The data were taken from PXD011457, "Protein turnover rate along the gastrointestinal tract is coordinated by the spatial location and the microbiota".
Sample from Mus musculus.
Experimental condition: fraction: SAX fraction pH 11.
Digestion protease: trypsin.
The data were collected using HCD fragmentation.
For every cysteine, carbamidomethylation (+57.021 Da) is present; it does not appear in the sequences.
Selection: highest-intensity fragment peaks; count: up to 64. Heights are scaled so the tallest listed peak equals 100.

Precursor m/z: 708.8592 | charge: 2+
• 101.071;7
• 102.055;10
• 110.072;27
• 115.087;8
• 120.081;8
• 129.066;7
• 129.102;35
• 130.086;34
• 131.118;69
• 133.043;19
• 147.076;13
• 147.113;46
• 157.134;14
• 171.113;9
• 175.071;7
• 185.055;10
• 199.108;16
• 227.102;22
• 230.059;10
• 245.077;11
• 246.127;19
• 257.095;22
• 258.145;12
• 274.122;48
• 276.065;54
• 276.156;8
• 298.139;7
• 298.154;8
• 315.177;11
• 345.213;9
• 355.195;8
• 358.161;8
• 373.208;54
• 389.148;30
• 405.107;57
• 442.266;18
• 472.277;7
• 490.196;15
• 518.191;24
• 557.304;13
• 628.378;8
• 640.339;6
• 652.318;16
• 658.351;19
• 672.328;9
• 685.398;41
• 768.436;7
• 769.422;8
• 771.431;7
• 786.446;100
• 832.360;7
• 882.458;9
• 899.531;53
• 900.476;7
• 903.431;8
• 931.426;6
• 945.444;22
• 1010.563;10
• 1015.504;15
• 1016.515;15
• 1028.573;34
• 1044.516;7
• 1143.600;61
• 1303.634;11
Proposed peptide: ICDEITGRVPEK (99%)
Chemical formula: C59H101N17O21S | Error: -2.8 ppm | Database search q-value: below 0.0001 | Source protein: Glycerol-3-phosphate dehydrogenase 1-like protein (Gpd1l, Q3ULJ0)
Assigned peaks:
786.446 y7
1143.600 y10
405.107 int CDE
276.065 int CD
373.208 y3
899.531 y8
274.122 b2
147.113 y1
685.398 y6
129.102 y1-H2O
1028.573 y9
130.086 y1-NH3
389.148 b3
518.191 b4
945.444 b8
227.102 int PE
133.043 C(cam) immonium
246.127 a2
652.318 y11++
199.108 int PE-CO
1016.515 a9
490.196 a4
258.145 y2-H2O
245.077 int DE
1303.634 y11
315.177 int TGR
102.055 E immonium
1010.563 y9-H2O
628.378 y5
276.156 y2
769.422 y7-NH3
355.195 y3-H2O
358.161 int DEI
1044.516 b9
472.277 y4
768.436 y7-H2O